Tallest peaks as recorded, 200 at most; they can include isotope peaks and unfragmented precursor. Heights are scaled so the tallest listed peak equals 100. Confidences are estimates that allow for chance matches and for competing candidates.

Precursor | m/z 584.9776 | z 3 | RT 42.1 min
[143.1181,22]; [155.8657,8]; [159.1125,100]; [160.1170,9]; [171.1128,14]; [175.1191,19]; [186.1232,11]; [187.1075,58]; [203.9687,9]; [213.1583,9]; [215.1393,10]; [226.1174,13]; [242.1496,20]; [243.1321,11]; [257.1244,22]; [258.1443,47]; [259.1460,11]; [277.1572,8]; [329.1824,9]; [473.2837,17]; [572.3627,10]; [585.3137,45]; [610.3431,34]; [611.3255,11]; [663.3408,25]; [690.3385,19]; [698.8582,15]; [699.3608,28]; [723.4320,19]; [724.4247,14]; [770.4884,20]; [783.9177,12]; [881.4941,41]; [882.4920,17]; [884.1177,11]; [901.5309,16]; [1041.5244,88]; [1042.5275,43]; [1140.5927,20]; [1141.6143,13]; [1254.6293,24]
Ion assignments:
143.1181	VA-CO internal
159.1125	a(2)
160.1170	a(2) isotope
171.1128	VA internal
175.1191	y(1)
187.1075	b(2)
242.1496	AVA internal
257.1244	AAN internal
258.1443	b(3)
259.1460	b(3) isotope
473.2837	y(4)
610.3431	y(5)
663.3408	y(12)++
690.3385	y(13)-NH3++
698.8582	y(13)++
723.4320	y(6)
783.9177	y(15)++
881.4941	y(8)
882.4920	y(8) isotope
1041.5244	y(9)
1042.5275	y(9) isotope
1140.5927	y(10)
1254.6293	y(11)
Match: SVAVAANVC(cam)SALHNALR
Certainty: 99%
Formula: C73H125N25O23S
Monoisotopic mass: 1751.9101 Da
Precursor error: +0.5 ppm
Share of listed intensity explained: 73%
Bonds covered: 12 of 16
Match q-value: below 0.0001
Protein match: AP-1 accessory protein LAA1 (LAA1, P39526)
Order taken from the database: S1-V2, S10-A11, N14-L16

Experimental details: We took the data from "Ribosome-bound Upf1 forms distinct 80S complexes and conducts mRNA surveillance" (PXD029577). The origin of the sample is Saccharomyces cerevisiae. The sample: method: Orbitrap Fusion Lumos, C-terminal FLAG tag dataset. Enzymatic digestion was performed using trypsin.